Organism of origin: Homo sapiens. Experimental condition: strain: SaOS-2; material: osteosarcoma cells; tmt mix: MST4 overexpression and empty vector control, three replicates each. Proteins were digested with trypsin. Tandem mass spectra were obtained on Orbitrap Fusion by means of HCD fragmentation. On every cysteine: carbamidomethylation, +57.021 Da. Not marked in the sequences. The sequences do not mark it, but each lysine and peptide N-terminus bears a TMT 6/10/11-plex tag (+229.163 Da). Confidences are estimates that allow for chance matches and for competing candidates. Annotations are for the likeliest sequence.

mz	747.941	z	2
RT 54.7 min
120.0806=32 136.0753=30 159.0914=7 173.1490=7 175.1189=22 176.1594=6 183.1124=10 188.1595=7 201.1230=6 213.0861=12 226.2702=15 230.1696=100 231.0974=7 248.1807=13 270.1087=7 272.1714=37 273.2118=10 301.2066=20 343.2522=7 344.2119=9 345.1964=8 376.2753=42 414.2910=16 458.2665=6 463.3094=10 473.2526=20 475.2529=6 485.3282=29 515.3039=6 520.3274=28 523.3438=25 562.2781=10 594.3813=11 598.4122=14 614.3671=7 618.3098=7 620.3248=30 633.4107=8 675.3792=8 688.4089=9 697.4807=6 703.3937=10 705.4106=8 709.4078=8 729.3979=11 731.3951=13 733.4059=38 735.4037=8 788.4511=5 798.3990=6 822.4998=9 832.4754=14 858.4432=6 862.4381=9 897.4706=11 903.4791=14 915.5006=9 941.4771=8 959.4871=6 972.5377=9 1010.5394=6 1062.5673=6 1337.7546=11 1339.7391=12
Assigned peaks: [(376.2753, "y1"), (523.3438, "y2"), (798.3990, "y4"), (897.4706, "y5"), (301.2066, "b1"), (414.2910, "b2"), (485.3282, "b3"), (598.4122, "b4"), (697.4807, "b5"), (972.5377, "b7"), (273.2118, "a1"), (120.0806, "immonium F"), (230.1696, "whole tag")]
Leading candidate: ALAIVCDFK (very high, 99%)
Mods: only the fixed ones
Molecular formula: C63[13C]8H117N13[15N]2O17S
Calculated monoisotopic mass: 1493.8682 Da
Matched intensity: 35%
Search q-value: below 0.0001
Organism: Homo sapiens
Precursor neutral mass: 1493.867 Da